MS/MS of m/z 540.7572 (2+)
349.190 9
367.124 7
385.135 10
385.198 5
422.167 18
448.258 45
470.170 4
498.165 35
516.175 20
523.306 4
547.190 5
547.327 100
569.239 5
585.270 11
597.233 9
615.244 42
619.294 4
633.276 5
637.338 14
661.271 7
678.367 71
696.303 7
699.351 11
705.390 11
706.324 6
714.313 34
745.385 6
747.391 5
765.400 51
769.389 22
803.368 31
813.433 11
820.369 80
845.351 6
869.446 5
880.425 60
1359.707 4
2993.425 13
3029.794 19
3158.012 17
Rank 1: EADSMVVMAK
Chance of being right: 0.99
Next best: none close
Elemental formula: C44H77N11O16S2; Theoretical neutral mass: 1079.4991 Da; Share of listed intensity explained: 55%; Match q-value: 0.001; Species: Clostridioides difficile; Observed mass: 1079.500 Da
Peak labels:
349.190  y3
385.135  b4-H2O
448.258  y4
516.175  b5-H2O
547.327  y5
615.244  b6-H2O
678.367  y6
714.313  b7-H2O
747.391  y7-H2O
765.400  y7
845.351  b8-H2O
880.425  y8

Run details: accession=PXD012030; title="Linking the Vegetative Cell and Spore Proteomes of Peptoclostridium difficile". The specimen is from Clostridioides difficile 630. Sample conditions: strain: 630; method: 15N metabolic labelling; ZIC-HILIC fractionation; nanoLC FT-ICR MS/MS. Proteins were cut into peptides with trypsin.